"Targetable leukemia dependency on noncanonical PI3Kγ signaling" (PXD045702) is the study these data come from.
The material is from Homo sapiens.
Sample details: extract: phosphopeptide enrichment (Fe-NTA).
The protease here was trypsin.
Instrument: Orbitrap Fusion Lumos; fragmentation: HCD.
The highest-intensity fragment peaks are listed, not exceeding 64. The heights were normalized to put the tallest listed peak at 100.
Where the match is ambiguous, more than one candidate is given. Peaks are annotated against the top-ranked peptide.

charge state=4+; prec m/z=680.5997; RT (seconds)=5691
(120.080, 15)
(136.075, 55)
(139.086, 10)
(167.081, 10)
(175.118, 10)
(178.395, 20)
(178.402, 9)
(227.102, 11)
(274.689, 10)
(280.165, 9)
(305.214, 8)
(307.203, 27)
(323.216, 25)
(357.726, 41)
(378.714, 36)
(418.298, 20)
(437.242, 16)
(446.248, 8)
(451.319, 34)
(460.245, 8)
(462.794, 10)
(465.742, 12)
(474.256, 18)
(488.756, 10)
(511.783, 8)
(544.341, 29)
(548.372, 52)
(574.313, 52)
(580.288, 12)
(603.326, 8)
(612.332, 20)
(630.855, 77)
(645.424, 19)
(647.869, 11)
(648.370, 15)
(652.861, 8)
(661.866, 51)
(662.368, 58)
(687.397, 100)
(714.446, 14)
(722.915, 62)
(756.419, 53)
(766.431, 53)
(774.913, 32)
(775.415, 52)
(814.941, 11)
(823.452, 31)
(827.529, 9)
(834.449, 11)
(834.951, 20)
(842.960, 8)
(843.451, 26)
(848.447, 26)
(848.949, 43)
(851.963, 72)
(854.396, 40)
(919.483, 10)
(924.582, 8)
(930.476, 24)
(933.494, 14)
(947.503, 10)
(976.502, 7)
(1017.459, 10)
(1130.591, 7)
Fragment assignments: [(175.118, "y1"), (947.503, "y8"), (474.256, "y8^2"), (574.313, "y10^2"), (630.855, "y11^2"), (687.397, "y12^2"), (722.915, "y13^2"), (766.431, "y14^2"), (823.452, "y15^2"), (851.963, "y16^2"), (933.494, "y17^2"), (418.298, "b1"), (854.396, "b5"), (1017.459, "b6"), (775.415, "y6-18"), (930.476, "y8-17"), (465.742, "y8-17^2"), (1130.591, "y10-17"), (814.941, "y15-17^2"), (842.960, "y16-18^2"), (843.451, "y16-17^2"), (544.341, "b3-98"), (756.419, "b5-98"), (919.483, "b6-98"), (976.502, "b7-98"), (136.075, "imm. Y"), (305.214, "cleaved tag")]
Putative IDs:
  (tmtpro)-LGS(ph)PDYGNSALLSLPGYRPTTR 99%
Modifications: a TMTpro tag on the N-terminus and phosphorylation on S3
Bond coverage: 11 of 21
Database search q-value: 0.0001
Source protein: Nuclear mitotic apparatus protein 1 (NUMA1, Q14980)
Measured neutral mass: 2718.370 Da